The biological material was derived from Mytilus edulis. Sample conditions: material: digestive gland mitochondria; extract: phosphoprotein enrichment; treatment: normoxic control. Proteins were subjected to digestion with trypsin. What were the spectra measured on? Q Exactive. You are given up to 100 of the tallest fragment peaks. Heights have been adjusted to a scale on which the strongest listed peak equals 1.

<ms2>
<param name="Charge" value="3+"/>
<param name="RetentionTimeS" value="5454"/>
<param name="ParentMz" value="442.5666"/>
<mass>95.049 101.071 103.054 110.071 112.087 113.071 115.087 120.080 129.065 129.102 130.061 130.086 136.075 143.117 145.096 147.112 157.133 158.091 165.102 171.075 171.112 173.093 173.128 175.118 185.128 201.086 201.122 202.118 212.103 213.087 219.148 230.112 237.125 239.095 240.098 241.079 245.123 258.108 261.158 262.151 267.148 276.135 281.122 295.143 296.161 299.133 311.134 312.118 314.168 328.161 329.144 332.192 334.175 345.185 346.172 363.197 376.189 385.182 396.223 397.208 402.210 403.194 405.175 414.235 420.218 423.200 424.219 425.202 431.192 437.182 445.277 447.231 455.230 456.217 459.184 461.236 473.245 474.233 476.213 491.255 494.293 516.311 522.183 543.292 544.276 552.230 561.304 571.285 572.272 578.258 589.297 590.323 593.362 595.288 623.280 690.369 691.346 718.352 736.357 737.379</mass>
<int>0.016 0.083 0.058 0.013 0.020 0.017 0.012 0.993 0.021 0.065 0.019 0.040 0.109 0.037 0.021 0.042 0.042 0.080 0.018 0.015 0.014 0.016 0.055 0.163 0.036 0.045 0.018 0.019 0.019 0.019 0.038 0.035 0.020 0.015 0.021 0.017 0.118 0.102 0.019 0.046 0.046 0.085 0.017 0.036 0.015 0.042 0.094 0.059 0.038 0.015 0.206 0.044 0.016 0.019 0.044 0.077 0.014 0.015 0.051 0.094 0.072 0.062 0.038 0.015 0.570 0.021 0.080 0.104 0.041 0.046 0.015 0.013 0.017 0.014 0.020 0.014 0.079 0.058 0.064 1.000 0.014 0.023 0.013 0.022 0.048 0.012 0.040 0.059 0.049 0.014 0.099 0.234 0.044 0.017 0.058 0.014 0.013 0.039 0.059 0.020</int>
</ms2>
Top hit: QEAIFFVAGTSR
ID confidence: 99%
Modified residues: none | Chemical formula: C60H92N16O18 | Theoretical neutral mass: 1324.6776 Da | Mass error: +0.3 ppm | Matched intensity: 76% | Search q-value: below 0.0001 | Species: Mytilus edulis | Neutral mass: 1324.678 Da | Order not shown by the fragments: Q1-E2, I4-F5
Peaks accounted for:
175.12  y1+ +R
262.15  y2+ +S
363.20  y3+ +T
420.22  y4+ +G
491.26  y5+ +A
590.32  y6+ +V
258.11  b2+ +QE
329.14  b3+ +A
589.30  b5+ +IF
736.36  b6+ +F
158.09  y1-NH3+
245.12  y2-NH3+
345.19  y3-H2O+
346.17  y3-NH3+
402.21  y4-H2O+
403.19  y4-NH3+
473.25  y5-H2O+
474.23  y5-NH3+
237.13  y5-H2O++
240.10  b2-H2O+
241.08  b2-NH3+
311.13  b3-H2O+
312.12  b3-NH3+
424.22  b4-H2O+
425.20  b4-NH3+
571.29  b5-H2O+
572.27  b5-NH3+
718.35  b6-H2O+
101.07  a1+
230.11  a2+
561.30  a5+
129.07  internal AG
143.12  internal VA-CO
157.13  internal AI-CO
171.11  internal VA
173.09  internal EA-CO
185.13  internal AI
201.09  internal EA
261.16  internal IF
267.15  internal FF-CO
295.14  internal FF
296.16  internal EAI-H2O
314.17  internal EAI
461.24  internal EAIF
112.09  immonium R-NH3
120.08  immonium F